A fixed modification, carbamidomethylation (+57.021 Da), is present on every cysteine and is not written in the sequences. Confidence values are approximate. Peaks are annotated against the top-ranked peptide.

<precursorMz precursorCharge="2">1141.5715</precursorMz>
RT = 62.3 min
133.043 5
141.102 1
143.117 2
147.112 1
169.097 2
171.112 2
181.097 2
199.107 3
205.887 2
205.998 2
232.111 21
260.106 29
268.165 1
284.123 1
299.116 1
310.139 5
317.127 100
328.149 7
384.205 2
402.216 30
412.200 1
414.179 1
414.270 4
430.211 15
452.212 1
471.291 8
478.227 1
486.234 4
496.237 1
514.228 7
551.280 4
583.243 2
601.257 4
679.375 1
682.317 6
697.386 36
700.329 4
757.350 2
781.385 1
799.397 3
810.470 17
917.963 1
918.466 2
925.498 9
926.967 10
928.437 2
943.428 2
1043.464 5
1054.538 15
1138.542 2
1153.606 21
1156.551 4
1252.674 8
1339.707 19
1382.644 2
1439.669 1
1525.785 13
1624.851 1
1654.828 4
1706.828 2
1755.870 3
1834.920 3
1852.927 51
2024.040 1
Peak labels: 147.112 (y1+), 414.270 (y4+), 471.291 (y5+), 697.386 (y7+), 810.470 (y8+), 925.498 (y9+), 1054.538 (y10+), 1153.606 (y11+), 1252.674 (y12+), 1339.707 (y13+), 1525.785 (y14+), 1654.828 (y15+), 1755.870 (y16+), 1852.927 (y17+), 926.967 (y17++), 260.106 (b2+), 317.127 (b3+), 430.211 (b4+), 757.350 (b7+), 943.428 (b8+), 679.375 (y7-H2O+), 1834.920 (y17-H2O+), 917.963 (y17-H2O++), 299.116 (b3-H2O+), 412.200 (b4-H2O+), 133.043 (a1+), 232.111 (a2+), 402.216 (a4+), 141.102 (int PA-CO), 143.117 (int GI-CO), 169.097 (int PA), 171.112 (int GI), 181.097 (int PT-H2O), 199.107 (int PT), 268.165 (int GIP), 284.123 (int PEG), 310.139 (int PTE-H2O), 328.149 (int PTE), 452.212 (int PEGPA), 514.228 (int PTEW), 551.280 (int PEGPAV), 601.257 (int PTEWS), 700.329 (int PTEWSV), 918.466 (y17-H2O++ M+1)
First choice: CVGIPTEWSVVEDLPEGPAVK - 0.99
Mods: only the fixed ones
Chemical formula: C102H160N24O33S
Monoisotopic mass: 2281.1300 Da
Error: -0.7 ppm
Intensity explained: 91%
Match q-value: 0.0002
Termini: one end was not made by the enzyme
Order not fixed by the main ion series: C1-V2, P15-E16, P18-V20

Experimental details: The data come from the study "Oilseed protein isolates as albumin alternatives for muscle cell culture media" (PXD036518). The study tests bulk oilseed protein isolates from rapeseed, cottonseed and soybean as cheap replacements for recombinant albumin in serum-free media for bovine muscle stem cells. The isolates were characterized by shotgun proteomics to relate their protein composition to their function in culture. Peptides were generated by digestion with trypsin. Which instrument and fragmentation? Orbitrap Exploris 480 and HCD.